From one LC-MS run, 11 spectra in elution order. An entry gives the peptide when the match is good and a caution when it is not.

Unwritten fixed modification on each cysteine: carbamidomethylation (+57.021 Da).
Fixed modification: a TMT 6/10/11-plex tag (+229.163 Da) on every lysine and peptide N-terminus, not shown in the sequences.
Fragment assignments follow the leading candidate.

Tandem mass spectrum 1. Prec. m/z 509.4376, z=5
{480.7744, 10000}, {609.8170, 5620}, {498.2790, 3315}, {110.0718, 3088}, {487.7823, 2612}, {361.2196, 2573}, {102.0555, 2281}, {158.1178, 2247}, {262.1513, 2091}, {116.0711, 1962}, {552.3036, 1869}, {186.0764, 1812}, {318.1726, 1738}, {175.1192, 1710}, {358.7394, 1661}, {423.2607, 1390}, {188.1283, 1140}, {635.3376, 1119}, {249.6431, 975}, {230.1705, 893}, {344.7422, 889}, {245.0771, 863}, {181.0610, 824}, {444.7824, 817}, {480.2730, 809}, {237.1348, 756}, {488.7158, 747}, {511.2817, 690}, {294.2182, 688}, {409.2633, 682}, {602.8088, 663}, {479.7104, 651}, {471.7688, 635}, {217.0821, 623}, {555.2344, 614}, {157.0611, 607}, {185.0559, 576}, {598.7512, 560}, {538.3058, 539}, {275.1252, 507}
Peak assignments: immonium E (102.0555) | immonium H (110.0718) | y1 (175.1192) | int. ES (217.0821) | whole tag (230.1705) | int. HV (237.1348) | int. ED (245.0771) | y4²⁺ (249.6431) | y2 (262.1513) | int. HH (275.1252) | b1²⁺ (294.2182) | y5²⁺ (318.1726) | b2²⁺ (358.7394) | y3 (361.2196) | b3²⁺ (423.2607) | b4-H2O²⁺ (471.7688) | y4-H2O (480.2730) | b4²⁺ (480.7744) | y8-H2O²⁺ (488.7158) | y4 (498.2790) | b5²⁺ (552.3036) | y9²⁺ (555.2344) | y10²⁺ (598.7512) | b6²⁺ (609.8170) | y5 (635.3376)
Suggested sequence: KEEDE[Methyl]DESDEDDHHVSR [0.65]; alternatively KEED[Methyl]EDESDEDDHHVSR [0.10]; alternatively KEE[Methyl]DEDESDEDDHHVSR [0.05]; alternatively something unlisted [0.20]
The fragments leave the site open.

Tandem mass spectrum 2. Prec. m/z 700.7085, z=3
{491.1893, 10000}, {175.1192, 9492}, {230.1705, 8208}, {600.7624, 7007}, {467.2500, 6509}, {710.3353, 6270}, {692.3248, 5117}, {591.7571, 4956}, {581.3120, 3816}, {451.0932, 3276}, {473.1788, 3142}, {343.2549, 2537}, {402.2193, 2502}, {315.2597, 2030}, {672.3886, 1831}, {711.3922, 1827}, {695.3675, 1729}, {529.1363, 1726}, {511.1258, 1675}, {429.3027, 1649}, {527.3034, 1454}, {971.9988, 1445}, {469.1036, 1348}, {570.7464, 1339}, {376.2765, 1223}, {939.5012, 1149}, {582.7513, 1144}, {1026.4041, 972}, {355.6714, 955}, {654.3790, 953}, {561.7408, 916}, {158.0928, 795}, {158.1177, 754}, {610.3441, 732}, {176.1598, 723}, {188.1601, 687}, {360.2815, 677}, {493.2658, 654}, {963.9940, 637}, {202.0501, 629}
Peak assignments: whole tag (230.1705) | y1 (376.2765) | b2 (402.2193) | b7²⁺ (581.3120) | y3 (610.3441) | b9²⁺ (695.3675) | y4 (711.3922) | y6 (939.5012)
Suggested sequence: GDASKEDIDTAM[Dioxidation]K [0.40]; alternatively something unlisted [0.60]

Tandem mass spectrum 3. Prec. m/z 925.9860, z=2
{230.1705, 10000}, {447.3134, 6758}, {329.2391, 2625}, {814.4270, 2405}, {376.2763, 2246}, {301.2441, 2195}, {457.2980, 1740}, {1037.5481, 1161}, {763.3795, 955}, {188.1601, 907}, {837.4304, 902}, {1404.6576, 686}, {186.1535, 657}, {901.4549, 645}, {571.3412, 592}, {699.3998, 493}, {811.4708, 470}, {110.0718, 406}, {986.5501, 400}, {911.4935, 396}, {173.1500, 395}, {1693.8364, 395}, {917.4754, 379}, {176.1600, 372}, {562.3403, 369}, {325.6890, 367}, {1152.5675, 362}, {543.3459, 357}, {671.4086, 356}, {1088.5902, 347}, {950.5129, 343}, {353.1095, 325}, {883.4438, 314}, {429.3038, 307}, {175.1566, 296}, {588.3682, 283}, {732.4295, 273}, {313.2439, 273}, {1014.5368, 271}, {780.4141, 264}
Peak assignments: whole tag (230.1705) | a1 (301.2441) | b1 (329.2391) | y1 (376.2763) | a2 (429.3038) | y2 (447.3134) | b2 (457.2980) | a3 (543.3459) | y3 (562.3403) | b3 (571.3412) | a4 (671.4086) | b4 (699.3998) | y4-NH3 (763.3795) | y4 (780.4141) | b5 (814.4270) | y5 (837.4304) | b6-H2O (883.4438) | b6 (901.4549) | parent-NH3²⁺ (917.4754) | y6 (950.5129) | a7 (986.5501) | b7 (1014.5368) | y7 (1037.5481) | y8 (1152.5675) | b10 (1404.6576)
Suggested sequence: VQNQDSLGW[Dioxidation]DAK [0.90]

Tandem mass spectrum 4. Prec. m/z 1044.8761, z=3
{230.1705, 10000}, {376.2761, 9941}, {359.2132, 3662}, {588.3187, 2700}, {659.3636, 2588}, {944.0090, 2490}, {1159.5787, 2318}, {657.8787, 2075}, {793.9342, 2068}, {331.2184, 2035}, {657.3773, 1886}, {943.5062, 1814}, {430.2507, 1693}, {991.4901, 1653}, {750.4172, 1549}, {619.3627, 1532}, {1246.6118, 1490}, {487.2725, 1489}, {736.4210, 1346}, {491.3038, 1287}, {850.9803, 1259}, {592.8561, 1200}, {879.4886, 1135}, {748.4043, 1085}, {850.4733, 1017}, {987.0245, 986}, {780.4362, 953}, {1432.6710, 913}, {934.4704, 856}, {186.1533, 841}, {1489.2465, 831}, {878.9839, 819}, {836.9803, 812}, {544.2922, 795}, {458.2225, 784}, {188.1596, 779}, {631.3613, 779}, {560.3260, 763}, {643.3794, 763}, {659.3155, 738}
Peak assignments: whole tag (230.1705) | a1 (331.2184) | b1 (359.2132) | y1 (376.2761) | b2 (430.2507) | b3 (487.2725) | y2 (491.3038) | a4 (560.3260) | b4 (588.3187) | b8²⁺ (592.8561) | y3 (619.3627) | b9²⁺ (657.3773) | b9²⁺+i (657.8787) | y4 (748.4043) | b10²⁺ (750.4172) | b11²⁺ (793.9342) | b12²⁺ (850.4733) | b12²⁺+i (850.9803) | b13²⁺ (878.9839) | b13²⁺+i (879.4886) | y6 (934.4704) | b14²⁺ (943.5062) | b14²⁺+i (944.0090) | b15²⁺ (987.0245) | y7 (991.4901) | y9 (1159.5787) | y10 (1246.6118) | y12 (1432.6710)
Suggested sequence: EAGTAPAKEWSLGESPAGGEEQDK isolated at M+1 [0.99]

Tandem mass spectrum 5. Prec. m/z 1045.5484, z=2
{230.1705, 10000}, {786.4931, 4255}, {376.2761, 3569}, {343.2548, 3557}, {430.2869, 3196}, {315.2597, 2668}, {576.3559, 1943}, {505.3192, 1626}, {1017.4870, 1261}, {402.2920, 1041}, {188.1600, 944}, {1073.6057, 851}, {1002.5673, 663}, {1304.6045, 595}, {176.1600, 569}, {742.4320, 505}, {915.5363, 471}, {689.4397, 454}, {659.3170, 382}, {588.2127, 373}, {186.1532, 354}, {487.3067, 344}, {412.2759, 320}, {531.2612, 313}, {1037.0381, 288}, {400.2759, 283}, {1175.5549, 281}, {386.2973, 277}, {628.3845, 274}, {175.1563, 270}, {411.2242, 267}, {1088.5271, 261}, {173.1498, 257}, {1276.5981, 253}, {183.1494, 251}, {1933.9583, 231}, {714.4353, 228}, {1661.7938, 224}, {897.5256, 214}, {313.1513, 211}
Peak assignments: whole tag (230.1705) | int. PTN (313.1513) | a1 (315.2597) | b1 (343.2548) | y1 (376.2761) | a2 (402.2920) | int. EPLA (411.2242) | b2-H2O (412.2759) | b2 (430.2869) | y2-H2O (487.3067) | y2 (505.3192) | y3 (576.3559) | int. PTNCD (588.2127) | b4 (628.3845) | y4 (689.4397) | a5 (714.4353) | b5 (742.4320) | y5 (786.4931) | y6-H2O (897.5256) | y6 (915.5363) | y7 (1002.5673) | b7 (1017.4870) | parent-NH3²⁺ (1037.0381) | y8 (1073.6057) | b8 (1088.5271) | b9 (1175.5549) | a10 (1276.5981) | b10 (1304.6045)
Suggested sequence: LSPTNCDASEPLAEK [0.99]

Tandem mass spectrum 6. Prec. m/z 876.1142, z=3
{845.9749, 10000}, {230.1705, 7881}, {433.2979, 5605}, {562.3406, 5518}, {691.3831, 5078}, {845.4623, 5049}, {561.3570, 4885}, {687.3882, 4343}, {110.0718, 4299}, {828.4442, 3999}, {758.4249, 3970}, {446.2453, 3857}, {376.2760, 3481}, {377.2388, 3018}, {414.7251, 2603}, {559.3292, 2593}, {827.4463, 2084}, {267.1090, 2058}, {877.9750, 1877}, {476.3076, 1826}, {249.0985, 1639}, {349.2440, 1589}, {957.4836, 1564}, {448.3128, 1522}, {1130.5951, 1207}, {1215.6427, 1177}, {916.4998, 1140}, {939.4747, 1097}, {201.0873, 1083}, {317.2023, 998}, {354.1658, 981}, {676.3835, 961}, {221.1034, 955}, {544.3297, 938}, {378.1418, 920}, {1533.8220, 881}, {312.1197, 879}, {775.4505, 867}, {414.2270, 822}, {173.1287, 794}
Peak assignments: immonium H (110.0718) | int. EA (201.0873) | whole tag (230.1705) | int. EH-H2O (249.0985) | int. EH (267.1090) | b1 (317.2023) | y1 (376.2760) | y5²⁺ (414.7251) | y2 (433.2979) | b2 (446.2453) | y3-H2O (544.3297) | b3 (559.3292) | y3 (562.3406) | b4 (687.3882) | y4 (691.3831) | b5 (758.4249) | b6-H2O (827.4463) | y5 (828.4442) | b6 (845.4623) | y6-H2O (939.4747) | y6 (957.4836)
Suggested sequence: SELQASLEEAEAS[Dehydrated]LEHEEGK [0.30]; alternatively SELQASLEEAE[Dehydrated]ASLEHEEGK [0.20]; alternatively SELQASLE[Dehydrated]EAEASLEHEEGK [0.15]; alternatively SELQASLEE[Dehydrated]AEASLEHEEGK [0.15]; alternatively something unlisted [0.20]
The fragments leave the site open.

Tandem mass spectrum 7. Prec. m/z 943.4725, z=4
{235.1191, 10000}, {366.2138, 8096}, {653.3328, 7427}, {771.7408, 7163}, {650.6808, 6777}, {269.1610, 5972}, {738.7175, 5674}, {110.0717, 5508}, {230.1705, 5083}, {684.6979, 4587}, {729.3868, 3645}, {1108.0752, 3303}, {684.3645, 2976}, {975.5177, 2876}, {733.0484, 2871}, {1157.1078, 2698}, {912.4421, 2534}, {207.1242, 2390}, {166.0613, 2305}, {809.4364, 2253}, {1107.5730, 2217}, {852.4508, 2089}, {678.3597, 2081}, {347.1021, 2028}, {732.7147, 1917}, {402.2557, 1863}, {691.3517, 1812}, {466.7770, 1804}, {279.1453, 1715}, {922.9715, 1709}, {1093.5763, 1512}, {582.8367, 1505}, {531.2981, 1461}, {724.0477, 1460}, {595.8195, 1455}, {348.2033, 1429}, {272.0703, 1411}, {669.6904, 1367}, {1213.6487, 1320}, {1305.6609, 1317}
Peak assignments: immonium H (110.0717) | int. PH-CO (207.1242) | whole tag (230.1705) | int. PH (235.1191) | y2 (269.1610) | int. CEG (347.1021) | y3-H2O (348.2033) | y3 (366.2138) | b3²⁺ (402.2557) | b4²⁺ (466.7770) | b5²⁺ (531.2981) | b6²⁺ (595.8195) | b11³⁺ (650.6808) | b7²⁺ (653.3328) | b12³⁺ (684.3645) | b12³⁺+i (684.6979) | y7-CH4SO (691.3517) | b13³⁺ (738.7175) | b14³⁺ (771.7408) | b15³⁺ (809.4364) | b16³⁺ (852.4508) | b11²⁺ (975.5177) | b13²⁺ (1107.5730) | b13²⁺+i (1108.0752) | b14²⁺ (1157.1078) | b15²⁺ (1213.6487) | b7 (1305.6609)
Suggested sequence: KSEEEEDATKDTYVIECEGIGM[Oxidation]ANPHL isolated at M+2 [0.98]

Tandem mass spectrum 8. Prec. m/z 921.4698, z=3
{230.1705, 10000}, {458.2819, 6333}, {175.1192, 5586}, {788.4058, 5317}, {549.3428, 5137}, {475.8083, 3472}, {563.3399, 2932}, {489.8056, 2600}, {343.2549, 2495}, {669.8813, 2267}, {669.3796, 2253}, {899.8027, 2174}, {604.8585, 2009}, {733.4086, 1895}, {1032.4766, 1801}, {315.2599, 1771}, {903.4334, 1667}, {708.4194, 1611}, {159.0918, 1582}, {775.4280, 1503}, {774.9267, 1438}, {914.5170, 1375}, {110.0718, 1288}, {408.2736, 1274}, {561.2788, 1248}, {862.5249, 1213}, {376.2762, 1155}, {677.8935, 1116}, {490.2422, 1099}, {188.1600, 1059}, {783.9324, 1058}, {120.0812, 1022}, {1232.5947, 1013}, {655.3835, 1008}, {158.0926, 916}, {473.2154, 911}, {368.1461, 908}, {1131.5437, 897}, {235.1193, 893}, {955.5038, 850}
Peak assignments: immonium F (120.0812) | y1-NH3 (158.0926) | immonium W (159.0918) | y1 (175.1192) | whole tag (230.1705) | a1 (315.2599) | b1 (343.2549) | b3²⁺ (408.2736) | b2 (458.2819) | y3-NH3 (473.2154) | b4²⁺ (489.8056) | y3 (490.2422) | y4 (561.2788) | b5²⁺ (563.3399) | y6 (788.4058) | parent-CH4SO³⁺ (899.8027) | y7 (903.4334) | y8 (1032.4766) | y9 (1131.5437) | y10 (1232.5947)
Suggested sequence: LDKYFM[Oxidation]EQTVEDNLAWER isolated at M+1 [0.99]

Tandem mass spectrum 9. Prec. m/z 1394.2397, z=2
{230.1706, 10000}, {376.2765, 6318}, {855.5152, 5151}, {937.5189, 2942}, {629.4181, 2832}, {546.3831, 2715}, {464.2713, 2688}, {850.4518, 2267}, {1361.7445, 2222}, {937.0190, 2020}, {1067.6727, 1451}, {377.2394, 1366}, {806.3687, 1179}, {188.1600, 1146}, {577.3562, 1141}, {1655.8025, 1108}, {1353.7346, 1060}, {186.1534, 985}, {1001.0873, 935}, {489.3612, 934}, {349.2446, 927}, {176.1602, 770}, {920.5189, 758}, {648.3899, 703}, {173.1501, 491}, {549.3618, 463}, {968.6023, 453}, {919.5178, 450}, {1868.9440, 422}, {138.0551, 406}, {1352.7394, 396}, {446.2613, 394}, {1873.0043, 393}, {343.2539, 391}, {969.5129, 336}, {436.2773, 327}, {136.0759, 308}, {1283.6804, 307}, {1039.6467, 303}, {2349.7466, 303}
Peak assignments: immonium Y (136.0759) | whole tag (230.1706) | a1 (349.2446) | y1 (376.2765) | b1 (377.2394) | a2 (436.2773) | b2-H2O (446.2613) | b2 (464.2713) | y2 (489.3612) | y3 (546.3831) | a3 (549.3618) | b3 (577.3562) | y4-CH4SO (629.4181) | b4 (648.3899) | b6 (850.4518) | y6-CH4SO (855.5152) | y6 (919.5178) | y6+i (920.5189) | y7-CH4SO (968.6023) | y8-CH4SO (1067.6727) | parent-CH4SO²⁺ (1361.7445) | b12 (1655.8025)
Suggested sequence: FSIASDYRLEEDVLPEM[Oxidation]GIK isolated at M+1 [0.90]; alternatively FSIASDYRLEEDVLP[Oxidation]EMGIK isolated at M+1 [0.10]
The fragments leave the site open.

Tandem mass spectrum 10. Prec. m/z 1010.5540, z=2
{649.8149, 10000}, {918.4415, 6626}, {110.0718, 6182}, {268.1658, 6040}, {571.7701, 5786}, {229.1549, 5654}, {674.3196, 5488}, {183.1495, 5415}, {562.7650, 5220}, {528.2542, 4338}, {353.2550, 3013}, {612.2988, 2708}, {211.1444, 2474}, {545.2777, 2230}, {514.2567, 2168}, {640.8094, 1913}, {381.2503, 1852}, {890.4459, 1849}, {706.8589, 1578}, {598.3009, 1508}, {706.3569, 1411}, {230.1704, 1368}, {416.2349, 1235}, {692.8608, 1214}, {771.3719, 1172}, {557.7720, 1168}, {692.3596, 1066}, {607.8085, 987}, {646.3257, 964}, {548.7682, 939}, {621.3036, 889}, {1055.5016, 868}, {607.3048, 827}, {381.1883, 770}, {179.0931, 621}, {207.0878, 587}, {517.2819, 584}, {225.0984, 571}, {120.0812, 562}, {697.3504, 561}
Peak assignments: immonium H (110.0718) | immonium F (120.0812) | int. HS-H2O (207.0878) | y2-H2O (211.1444) | int. HS (225.0984) | y2 (229.1549) | whole tag (230.1704) | int. GLP (268.1658) | int. HSVG (381.1883) | y4-H2O (381.2503) | b2 (416.2349) | a3 (517.2819) | b3 (545.2777) | b8-H2O²⁺ (562.7650) | b8²⁺ (571.7701) | b9-H2O²⁺ (612.2988) | b9²⁺ (621.3036) | b10-H2O²⁺ (640.8094) | a4 (646.3257) | b10²⁺ (649.8149) | b4 (674.3196) | b11-H2O²⁺ (697.3504) | b11²⁺ (706.3569) | b11²⁺+i (706.8589) | b5 (771.3719) | a6 (890.4459) | b6 (918.4415) | b7 (1055.5016)
Suggested sequence: GEEEPFHSVGLPIGLPL [0.99]

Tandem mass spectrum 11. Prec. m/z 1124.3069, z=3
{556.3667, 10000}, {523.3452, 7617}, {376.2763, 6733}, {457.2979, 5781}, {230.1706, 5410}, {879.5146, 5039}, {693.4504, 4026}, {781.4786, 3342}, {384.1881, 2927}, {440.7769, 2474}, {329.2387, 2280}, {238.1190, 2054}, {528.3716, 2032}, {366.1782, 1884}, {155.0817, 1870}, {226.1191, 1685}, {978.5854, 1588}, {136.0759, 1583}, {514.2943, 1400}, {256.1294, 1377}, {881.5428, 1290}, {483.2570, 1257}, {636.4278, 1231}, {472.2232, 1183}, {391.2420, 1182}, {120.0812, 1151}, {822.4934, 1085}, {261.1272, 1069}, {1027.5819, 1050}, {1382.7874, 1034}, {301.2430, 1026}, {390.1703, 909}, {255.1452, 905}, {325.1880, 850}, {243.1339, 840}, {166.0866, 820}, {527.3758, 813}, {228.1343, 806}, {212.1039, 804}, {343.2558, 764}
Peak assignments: immonium F (120.0812) | int. PG (155.0817) | int. PQ (226.1191) | int. QV (228.1343) | whole tag (230.1706) | int. PGT-H2O (238.1190) | int. LE (243.1339) | int. PGT (256.1294) | int. M[Oxidation]L (261.1272) | a1 (301.2430) | int. QVP (325.1880) | b1 (329.2387) | y1 (376.2763) | int. PGTQ (384.1881) | int. M[Oxidation]LE (390.1703) | b2 (457.2979) | int. PQVM[Oxidation] (472.2232) | int. PGTQV (483.2570) | y2 (523.3452) | a3 (528.3716) | b3 (556.3667) | y3 (636.4278) | y4 (693.4504) | b5 (781.4786) | y5 (822.4934) | y6 (879.5146) | y7 (978.5854) | b7 (1027.5819) | b10 (1382.7874)
Suggested sequence: VQVPQVM[Oxidation]LELPGTQVAGGDLLVGEGIFK isolated at M+2 [0.90]

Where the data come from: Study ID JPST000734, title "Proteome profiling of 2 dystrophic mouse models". The analysed material came from Mus musculus. Experimental condition: strain: C57BL/6 background; material: tibialis anterior muscle; health: mixed: healthy and Duchenne muscular dystrophy models; multiplexed genotypes: wild type, mdx, mdx52 (3 mice each); fraction: IEF fraction 29. Digestion enzyme: trypsin. Precursors were fragmented using HCD; instrument: Q Exactive.